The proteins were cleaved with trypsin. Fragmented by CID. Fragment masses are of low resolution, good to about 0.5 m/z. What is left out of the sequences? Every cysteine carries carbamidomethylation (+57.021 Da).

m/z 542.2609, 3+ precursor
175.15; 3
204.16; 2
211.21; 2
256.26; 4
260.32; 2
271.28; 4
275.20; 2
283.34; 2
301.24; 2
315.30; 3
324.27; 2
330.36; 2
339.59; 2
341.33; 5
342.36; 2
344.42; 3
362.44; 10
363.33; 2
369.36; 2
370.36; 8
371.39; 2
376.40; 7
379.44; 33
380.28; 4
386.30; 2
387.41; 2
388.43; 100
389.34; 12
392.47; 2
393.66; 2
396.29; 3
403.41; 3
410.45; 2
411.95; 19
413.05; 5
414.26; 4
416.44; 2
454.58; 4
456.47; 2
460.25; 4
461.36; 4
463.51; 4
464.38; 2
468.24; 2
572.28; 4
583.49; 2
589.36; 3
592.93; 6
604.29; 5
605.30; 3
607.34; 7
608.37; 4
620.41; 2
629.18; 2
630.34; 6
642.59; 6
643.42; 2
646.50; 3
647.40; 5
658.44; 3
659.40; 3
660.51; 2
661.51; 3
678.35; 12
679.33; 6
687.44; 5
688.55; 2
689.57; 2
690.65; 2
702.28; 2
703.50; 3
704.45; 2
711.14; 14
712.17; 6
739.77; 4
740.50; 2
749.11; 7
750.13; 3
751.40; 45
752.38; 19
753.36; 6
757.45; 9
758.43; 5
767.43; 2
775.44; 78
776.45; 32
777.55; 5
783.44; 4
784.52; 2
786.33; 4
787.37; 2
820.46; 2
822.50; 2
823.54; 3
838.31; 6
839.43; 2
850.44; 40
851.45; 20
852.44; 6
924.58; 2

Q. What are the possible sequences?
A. M(ox)GHVYFVPAEHHGK (very high, 99%)

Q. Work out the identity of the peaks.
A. y5+ (607.34), y6+ (678.35), y7+ (775.44), y7++ (388.43), y12++ (711.14), b5+ (604.29), b6+ (751.40), b7+ (850.44), y4-H2O+ (460.25), y5-H2O+ (589.36), y7-H2O+ (757.45), y7-H2O++ (379.44), b5+ M+1 (605.30), y5+ M+1 (608.37), y6+ M+1 (679.33), b6+ M+1 (752.38), y7+ M+1 (776.45), b7+ M+1 (851.45)

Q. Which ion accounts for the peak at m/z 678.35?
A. m/z 678.35 is y6+: the last 6 residues (AEHHGK), charge 1+.